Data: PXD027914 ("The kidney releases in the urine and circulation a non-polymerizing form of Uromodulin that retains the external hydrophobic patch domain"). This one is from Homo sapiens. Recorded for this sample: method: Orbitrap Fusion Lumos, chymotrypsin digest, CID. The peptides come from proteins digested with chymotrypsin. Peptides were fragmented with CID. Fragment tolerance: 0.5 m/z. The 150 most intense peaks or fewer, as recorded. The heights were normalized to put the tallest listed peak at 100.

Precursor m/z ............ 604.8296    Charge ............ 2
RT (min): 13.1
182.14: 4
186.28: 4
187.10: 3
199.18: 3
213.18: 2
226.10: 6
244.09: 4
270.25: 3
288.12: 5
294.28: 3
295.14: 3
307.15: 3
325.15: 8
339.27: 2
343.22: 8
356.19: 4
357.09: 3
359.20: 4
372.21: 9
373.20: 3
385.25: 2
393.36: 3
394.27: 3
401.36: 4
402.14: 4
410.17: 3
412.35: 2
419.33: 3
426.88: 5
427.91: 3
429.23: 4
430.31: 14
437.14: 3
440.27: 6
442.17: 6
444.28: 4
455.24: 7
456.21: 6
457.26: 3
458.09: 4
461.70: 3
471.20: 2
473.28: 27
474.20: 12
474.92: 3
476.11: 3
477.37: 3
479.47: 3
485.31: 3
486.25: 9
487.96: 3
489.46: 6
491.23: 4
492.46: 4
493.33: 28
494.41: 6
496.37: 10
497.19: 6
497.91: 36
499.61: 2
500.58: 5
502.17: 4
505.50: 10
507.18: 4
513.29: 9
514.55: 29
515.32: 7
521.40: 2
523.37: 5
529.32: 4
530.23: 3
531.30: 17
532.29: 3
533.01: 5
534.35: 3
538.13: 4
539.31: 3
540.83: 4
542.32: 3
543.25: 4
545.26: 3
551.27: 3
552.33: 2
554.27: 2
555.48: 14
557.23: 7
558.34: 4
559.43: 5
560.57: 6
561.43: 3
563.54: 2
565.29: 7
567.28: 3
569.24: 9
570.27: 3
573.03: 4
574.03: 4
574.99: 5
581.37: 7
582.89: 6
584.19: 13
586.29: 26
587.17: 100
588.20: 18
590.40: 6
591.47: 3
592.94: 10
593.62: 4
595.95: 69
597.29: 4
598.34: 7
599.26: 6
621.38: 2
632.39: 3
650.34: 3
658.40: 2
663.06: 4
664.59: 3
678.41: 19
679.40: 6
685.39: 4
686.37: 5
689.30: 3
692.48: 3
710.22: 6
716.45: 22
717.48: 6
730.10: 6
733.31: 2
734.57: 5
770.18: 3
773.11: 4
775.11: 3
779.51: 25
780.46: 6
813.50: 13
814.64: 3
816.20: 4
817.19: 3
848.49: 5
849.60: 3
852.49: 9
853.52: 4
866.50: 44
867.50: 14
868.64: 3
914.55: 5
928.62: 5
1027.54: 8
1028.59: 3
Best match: VDKSTGKPTLY
Posterior probability: 99%
Other possibilities: nothing close
Chemical formula: C54H89N13O18
Intensity explained: 39%
Cleavages seen: 10 of 10
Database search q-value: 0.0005
Taxon: Homo sapiens
Measured neutral mass: 1207.645 Da
Annotation:
precursor-H2O++: 595.95
y8: 866.50
y9++: 497.91
b10++: 514.55
y4: 493.33
y7: 779.51
b7: 716.45
y6: 678.41
b5: 531.30
b4: 430.31
y8 13C: 867.50
y10++: 555.48
b8: 813.50
b5-H2O: 513.29
b3-H2O: 325.15
b10: 1027.54
b3: 343.22
b7 13C: 717.48
y4 13C: 494.41
y7 13C: 780.46
y6 13C: 679.40
y8-H2O: 848.49
b9: 914.55
y1: 182.14
b5 13C: 532.29
y2: 295.14
b8 13C: 814.64
y8-H2O 13C: 849.60
b10 13C: 1028.59
y5: 621.38